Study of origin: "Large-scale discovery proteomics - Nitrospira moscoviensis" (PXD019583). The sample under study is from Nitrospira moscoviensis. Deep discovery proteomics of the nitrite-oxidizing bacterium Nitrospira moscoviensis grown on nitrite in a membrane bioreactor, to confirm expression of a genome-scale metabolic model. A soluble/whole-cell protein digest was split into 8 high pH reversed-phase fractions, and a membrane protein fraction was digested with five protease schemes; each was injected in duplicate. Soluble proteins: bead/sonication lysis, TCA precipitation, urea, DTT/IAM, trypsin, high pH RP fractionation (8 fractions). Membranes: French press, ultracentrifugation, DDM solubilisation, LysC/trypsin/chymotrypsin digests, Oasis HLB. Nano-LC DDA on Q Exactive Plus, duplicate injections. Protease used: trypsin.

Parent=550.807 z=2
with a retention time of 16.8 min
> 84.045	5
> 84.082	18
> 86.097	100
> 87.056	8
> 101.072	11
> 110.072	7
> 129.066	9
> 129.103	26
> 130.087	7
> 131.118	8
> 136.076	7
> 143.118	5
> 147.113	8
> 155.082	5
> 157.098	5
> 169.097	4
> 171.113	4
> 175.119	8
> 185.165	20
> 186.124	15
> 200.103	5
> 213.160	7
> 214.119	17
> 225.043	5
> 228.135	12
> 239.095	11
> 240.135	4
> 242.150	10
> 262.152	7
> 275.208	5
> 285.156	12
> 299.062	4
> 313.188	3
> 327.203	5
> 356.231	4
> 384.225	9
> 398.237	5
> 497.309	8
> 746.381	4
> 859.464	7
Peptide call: LQLLQQDSR (98%)
Molecular formula: C46H81N15O16
Calculated mass: 1099.5986 Da
Explained intensity: 36%
Cleavages seen: 4 of 8
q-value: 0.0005
Protein's organism: Nitrospira moscoviensis
Precursor neutral mass: 1099.599 Da
Peak identities: 175.119 = y1 +R | 262.152 = y2 +S | 746.381 = y6 | 859.464 = y7 +L | 242.150 = b2 +LQ | 84.045 = imm. Q-NH3 | 86.097 = imm. L/I | 101.072 = imm. Q